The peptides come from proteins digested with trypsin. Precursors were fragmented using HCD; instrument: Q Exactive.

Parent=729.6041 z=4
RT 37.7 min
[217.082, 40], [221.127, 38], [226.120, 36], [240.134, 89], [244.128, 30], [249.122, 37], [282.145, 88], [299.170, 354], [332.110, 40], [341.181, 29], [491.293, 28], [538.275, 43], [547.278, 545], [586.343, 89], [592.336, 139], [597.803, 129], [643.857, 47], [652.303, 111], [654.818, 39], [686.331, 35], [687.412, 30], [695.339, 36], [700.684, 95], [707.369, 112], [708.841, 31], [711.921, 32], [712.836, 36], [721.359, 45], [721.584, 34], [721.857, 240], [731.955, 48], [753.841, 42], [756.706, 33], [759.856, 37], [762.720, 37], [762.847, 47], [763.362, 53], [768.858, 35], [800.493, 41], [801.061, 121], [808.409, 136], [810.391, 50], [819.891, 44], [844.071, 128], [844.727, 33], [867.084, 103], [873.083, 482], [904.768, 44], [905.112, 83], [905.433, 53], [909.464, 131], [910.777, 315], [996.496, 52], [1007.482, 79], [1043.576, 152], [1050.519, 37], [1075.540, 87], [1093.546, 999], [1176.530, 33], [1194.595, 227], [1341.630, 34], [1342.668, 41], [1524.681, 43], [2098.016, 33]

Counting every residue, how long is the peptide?
Number of residues: 26.

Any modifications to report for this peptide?
Yes, record a diglycine remnant of ubiquitin on K13.

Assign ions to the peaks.
y4+ (491.293); y5+ (592.336); y6+ (707.369); y7+ (808.409); y8+ (909.464); y9+ (996.496); y10+ (1093.546); y10++ (547.278); y11+ (1194.595); y11++ (597.803); y13++ (721.857); y18++ (1050.519); y18+++ (700.684); y20+++ (762.720); y21+++ (801.061); y22+++ (844.071); y23+++ (873.083); y24+++ (910.777); b3+ (299.170); y10-H2O+ (1075.540); y10-H2O++ (538.275); b3-NH3+ (282.145); int SE (217.082); int TF-CO (221.127); int SVG-H2O (226.120); int SVG (244.128); int TF (249.122); int SED (332.110)

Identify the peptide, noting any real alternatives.
* NALSEDSVGRDSK[GG]TFTPSTTDTSTRK	high

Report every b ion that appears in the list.
b3.